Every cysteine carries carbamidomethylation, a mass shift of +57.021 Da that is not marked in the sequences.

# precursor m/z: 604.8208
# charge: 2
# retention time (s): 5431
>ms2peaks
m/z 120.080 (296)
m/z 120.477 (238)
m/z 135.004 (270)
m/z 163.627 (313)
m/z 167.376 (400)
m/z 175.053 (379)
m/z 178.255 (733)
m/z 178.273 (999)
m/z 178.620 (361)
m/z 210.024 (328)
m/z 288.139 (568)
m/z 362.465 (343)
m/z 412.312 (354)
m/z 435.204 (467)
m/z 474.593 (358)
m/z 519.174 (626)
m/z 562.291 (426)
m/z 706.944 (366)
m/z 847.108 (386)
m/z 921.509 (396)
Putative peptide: [Carbamyl]-MLFLVAQDTK
Reliability: 40%
Precursor neutral mass: 1207.627 Da
Interpreted peaks: 562.291 is y5, 921.509 is y8, 175.053 is b1, 288.139 is b2, 435.204 is b3, 120.080 is imm. F

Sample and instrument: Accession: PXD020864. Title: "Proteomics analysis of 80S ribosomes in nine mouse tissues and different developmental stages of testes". Source organism: Mus musculus. Sample details: material: kidney; time: adult; extract: 80S ribosome (monosome) proteins. The peptides come from proteins digested with trypsin. Instrument = Orbitrap Fusion Lumos; fragmentation = HCD.